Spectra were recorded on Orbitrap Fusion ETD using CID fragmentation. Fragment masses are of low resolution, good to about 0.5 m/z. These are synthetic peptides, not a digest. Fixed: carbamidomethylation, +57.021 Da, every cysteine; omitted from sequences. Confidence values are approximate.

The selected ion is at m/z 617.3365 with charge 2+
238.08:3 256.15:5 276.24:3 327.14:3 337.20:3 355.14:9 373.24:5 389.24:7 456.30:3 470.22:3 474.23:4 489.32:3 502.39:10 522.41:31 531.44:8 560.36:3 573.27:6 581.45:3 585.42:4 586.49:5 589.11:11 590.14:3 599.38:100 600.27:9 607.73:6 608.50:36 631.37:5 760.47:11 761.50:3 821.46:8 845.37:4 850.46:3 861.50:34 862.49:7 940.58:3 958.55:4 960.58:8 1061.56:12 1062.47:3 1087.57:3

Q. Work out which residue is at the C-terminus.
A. K, lysine.

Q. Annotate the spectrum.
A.
276.24  y2 +EK
389.24  y3 +L
502.39  y4 +I
631.37  y5 +E
760.47  y6 +E
861.50  y7 +T
960.58  y8 +V
1061.56  y9 +T
531.44  y9++
373.24  b4
474.23  b5 +T
845.37  b8 +EEI
958.55  b9 +L
1087.57  b10 +E
522.41  y9-H2O++
256.15  b3-H2O
355.14  b4-H2O
456.30  b5-H2O
585.42  b6-H2O
940.58  b9-H2O
608.50  parent-H2O++
761.50  y6 isotope
862.49  y7 isotope
1062.47  y9 isotope

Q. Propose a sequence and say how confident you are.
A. ATTVTEEILEK
Reliability: 0.99

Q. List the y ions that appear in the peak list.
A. y2, y3, y4, y5, y6, y7, y8 and y9.

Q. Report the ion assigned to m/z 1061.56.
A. The annotation at m/z 1061.56 is y9, which stands for the last 9 residues (TVTEEILEK), charge 1+.

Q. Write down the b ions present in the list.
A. b4, b5, b8, b9 and b10.